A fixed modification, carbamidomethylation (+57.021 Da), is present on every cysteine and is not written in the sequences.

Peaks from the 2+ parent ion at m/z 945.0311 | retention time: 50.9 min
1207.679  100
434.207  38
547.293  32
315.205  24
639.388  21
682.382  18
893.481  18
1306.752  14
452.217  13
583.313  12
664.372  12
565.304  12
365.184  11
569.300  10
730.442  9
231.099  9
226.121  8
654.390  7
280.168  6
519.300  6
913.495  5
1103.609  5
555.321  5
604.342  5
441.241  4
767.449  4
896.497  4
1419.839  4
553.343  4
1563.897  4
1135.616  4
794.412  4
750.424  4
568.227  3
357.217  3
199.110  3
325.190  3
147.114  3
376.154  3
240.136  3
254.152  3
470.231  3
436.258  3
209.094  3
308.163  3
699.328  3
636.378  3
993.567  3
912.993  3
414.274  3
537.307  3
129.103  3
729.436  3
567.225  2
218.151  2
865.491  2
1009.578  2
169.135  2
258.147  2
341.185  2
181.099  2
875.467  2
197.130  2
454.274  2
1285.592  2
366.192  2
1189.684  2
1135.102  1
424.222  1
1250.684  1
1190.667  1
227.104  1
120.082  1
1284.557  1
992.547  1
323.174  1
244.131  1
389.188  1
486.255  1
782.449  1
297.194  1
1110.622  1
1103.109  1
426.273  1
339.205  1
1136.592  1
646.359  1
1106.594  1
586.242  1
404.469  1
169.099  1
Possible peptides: {"EPVGSLVPTLEQPQVPAK": "99%"}
Formula: C85H141N21O27
Theoretical neutral mass: 1888.0306 Da
Precursor error: +9.0 ppm
Matched intensity: 65%
Bonds covered: 14 of 17
Organism: Homo sapiens
Measured neutral mass: 1888.048 Da
Residues whose order the peaks leave open: E1-P2, G4-S5, P13-Q14
Annotation: 147.114 = y1 | 218.151 = y2 | 315.205 = y3 | 414.274 = y4 | 639.388 = y6 | 767.449 = y7 | 896.497 = y8 | 1009.578 = y9 | 1110.622 = y10 | 1207.679 = y11 | 604.342 = y11 2+ | 1306.752 = y12 | 1419.839 = y13 | 1563.897 = y15 | 782.449 = y15 2+ | 227.104 = b2 | 470.231 = b5 | 583.313 = b6 | 682.382 = b7 | 993.567 = b10 | 1250.684 = b12 | 129.103 = y1-H2O | 297.194 = y3-H2O | 750.424 = y7-NH3 | 992.547 = y9-NH3 | 1189.684 = y11-H2O | 1190.667 = y11-NH3 | 209.094 = b2-H2O | 308.163 = b3-H2O | 365.184 = b4-H2O | 452.217 = b5-H2O | 565.304 = b6-H2O | 664.372 = b7-H2O | 199.110 = a2 | 555.321 = a6 | 654.390 = a7 | 169.099 = PA internal | 169.135 = PV-CO internal | 197.130 = PV internal | 226.121 = QP internal | 240.136 = GSL-H2O internal | 244.131 = VGS internal | 254.152 = PVG internal | 258.147 = GSL internal | 325.190 = PQV internal | 341.185 = PVGS internal | 357.217 = VGSL internal | 441.241 = PTLE internal | 553.343 = PVGSLV internal | 569.300 = PTLEQ internal

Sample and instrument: The sample was prepared from Homo sapiens. Peptide fragmentation: HCD.